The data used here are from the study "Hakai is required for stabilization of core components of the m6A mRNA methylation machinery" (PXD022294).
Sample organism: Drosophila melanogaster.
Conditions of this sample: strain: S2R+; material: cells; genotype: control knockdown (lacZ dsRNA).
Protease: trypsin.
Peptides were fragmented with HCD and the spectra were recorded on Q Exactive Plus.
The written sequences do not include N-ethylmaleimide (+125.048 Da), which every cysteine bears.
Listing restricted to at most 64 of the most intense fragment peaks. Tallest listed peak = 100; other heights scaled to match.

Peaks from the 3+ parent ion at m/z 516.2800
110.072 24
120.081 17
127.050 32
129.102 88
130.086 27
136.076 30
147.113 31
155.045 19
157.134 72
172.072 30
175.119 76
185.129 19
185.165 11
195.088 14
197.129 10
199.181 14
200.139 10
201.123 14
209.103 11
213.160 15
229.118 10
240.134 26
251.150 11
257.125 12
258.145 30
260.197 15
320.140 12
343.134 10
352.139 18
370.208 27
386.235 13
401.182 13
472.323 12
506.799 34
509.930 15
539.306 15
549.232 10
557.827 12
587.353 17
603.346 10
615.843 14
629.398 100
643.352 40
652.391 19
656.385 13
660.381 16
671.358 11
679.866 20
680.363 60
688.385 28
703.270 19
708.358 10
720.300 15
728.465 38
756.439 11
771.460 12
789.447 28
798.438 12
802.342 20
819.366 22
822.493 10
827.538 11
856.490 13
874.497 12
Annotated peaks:
629.398  y6
129.102  y1-H2O
728.465  y7
147.113  y1
172.072  b2
688.385  y13^2+
370.208  int. LANA
130.086  y1-NH3
819.366  b8
802.342  b8-NH3
679.866  y13-NH3^2+
703.270  b7-NH3
155.045  b2-NH3
352.139  b7-NH3^2+
587.353  y11^2+
720.300  b7
260.197  y2
656.385  y13-CH4SO^2+
401.182  b8-H2O^2+
257.125  int. ANA
827.538  y8
Rank 1: GNSDKAM[Oxidation]VVLANAIK
Assignment confidence: confident, 99%
Modified residues: oxidation on M7
Precursor error: -0.2 ppm
Matched intensity: 41%
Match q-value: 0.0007